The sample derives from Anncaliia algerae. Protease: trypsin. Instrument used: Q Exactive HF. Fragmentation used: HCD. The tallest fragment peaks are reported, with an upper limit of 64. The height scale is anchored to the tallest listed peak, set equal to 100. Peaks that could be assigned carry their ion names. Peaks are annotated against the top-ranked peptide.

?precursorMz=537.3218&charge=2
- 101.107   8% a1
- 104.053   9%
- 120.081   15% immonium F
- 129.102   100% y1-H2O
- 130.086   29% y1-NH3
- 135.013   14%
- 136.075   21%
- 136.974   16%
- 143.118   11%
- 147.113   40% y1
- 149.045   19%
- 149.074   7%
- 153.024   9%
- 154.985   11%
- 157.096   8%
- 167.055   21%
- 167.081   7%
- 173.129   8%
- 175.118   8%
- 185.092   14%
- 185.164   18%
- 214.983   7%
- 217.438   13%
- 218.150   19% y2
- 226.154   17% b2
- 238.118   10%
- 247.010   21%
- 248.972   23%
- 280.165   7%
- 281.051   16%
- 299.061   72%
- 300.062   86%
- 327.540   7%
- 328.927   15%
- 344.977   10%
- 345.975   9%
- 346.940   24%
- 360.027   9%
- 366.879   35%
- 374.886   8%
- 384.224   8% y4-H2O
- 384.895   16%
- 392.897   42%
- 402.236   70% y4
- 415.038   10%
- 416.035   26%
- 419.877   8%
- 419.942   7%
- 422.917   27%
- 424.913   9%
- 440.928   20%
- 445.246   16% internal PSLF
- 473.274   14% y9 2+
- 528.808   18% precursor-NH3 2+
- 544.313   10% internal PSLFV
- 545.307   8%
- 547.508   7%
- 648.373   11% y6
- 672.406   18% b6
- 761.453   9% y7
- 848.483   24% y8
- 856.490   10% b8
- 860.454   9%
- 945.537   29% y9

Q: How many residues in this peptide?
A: The peptide has 10 residues.

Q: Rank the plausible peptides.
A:
1) KPSLFVPSAK [0.99]